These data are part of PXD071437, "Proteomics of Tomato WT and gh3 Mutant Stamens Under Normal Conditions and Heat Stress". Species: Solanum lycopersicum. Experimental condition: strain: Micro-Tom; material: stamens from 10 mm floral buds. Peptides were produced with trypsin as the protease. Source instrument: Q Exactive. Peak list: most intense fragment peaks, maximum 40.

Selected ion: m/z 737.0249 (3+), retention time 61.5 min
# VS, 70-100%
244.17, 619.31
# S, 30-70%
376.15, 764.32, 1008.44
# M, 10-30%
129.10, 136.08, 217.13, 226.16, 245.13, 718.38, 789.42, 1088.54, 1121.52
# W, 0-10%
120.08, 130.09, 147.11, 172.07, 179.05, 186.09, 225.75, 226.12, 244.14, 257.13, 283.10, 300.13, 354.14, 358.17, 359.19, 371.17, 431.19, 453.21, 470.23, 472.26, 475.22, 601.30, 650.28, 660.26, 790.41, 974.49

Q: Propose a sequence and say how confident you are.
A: NKDYGGEPFINGQAVPYDPK
Chance of being right: 0.99

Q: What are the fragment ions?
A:
| m/z | ion |
|---|---|
| 147.11 | y1 +K |
| 244.17 | y2 +P |
| 359.19 | y3 +D |
| 619.31 | y5 +PY |
| 718.38 | y6 +V |
| 789.42 | y7 +A |
| 974.49 | y9 +GQ |
| 1088.54 | y10 +N |
| 358.17 | b3 +NKD |
| 764.32 | b7 |
| 431.19 | b8++ +P |
| 1008.44 | b9 +F |
| 1121.52 | b10 +I |
| 129.10 | y1-H2O |
| 130.09 | y1-NH3 |
| 226.16 | y2-H2O |
| 601.30 | y5-H2O |
| 226.12 | b2-NH3 |
| 172.07 | internal NG |
| 186.09 | internal GQ |
| 217.13 | internal PF-CO |
| 245.13 | internal PF |
| 257.13 | internal GQA |
| 300.13 | internal NGQ |
| 371.17 | internal NGQA |
| 376.15 | internal PYD |
| 472.26 | internal PFIN |
| 475.22 | internal VPYD |
| 120.08 | imm(F) |
| 136.08 | imm(Y) |

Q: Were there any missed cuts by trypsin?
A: 1; cleavage was missed after K2.